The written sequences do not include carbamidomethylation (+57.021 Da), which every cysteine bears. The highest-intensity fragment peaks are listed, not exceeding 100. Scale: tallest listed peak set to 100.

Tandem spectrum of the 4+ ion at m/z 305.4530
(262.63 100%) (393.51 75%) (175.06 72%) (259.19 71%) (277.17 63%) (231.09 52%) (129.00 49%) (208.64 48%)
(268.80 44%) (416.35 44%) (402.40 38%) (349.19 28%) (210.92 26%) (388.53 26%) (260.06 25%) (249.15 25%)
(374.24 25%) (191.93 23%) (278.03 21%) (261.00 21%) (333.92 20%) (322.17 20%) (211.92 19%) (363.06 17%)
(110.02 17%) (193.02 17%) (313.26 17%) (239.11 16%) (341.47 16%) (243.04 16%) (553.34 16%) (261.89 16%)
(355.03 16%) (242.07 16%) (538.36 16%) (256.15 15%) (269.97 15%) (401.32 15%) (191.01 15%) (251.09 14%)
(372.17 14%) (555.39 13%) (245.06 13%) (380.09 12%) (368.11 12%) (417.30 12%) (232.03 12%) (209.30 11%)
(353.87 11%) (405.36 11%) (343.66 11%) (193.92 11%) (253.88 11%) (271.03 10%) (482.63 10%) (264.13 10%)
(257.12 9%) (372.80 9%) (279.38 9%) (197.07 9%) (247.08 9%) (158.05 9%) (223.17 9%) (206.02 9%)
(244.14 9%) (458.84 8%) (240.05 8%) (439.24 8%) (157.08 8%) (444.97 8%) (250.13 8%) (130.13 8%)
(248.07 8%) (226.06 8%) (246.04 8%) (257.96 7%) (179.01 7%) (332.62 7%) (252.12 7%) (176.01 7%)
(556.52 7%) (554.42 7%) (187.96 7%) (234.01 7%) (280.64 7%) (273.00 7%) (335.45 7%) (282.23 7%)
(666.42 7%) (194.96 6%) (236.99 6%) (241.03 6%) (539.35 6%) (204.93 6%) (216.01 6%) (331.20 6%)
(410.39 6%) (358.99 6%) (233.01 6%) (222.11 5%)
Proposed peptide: VRGPKKHLKR (99%)
PTMs: none | Formula: C54H99N21O11 | Precursor error: -0.3 ppm | Explained intensity: 32% | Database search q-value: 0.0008 | Observed mass: 1217.783 Da
Fragment ions: imm. H = 110.02, b2(2+) = 129.00, y1-H2O or b3(2+) = 157.08, y1 = 175.06, y3(2+) = 208.64, b2 = 256.15, b7(3+) = 268.80, y4(2+) = 277.17, b3 = 313.26, b6(2+) = 333.92, y5(2+) = 341.47, b7(2+) = 402.40, y6(2+) = 405.36, b4 = 410.39, y3 = 416.35, y3 isotope = 417.30, b8(2+) = 458.84, b5 = 538.36, b5 isotope = 539.35, y4 = 553.34, y4 isotope = 554.42, b6 = 666.42

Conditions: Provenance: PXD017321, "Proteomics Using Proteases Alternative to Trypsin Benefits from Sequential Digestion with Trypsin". The sample under study is from Schizosaccharomyces pombe OY26. The sample: strain: oy26; material: whole cell lysate; extract: in-gel digest with AspN. Cleaved with Asp-N. Spectra were recorded on LTQ Orbitrap Elite using CID fragmentation. Fragment m/z values are accurate only to about 0.5.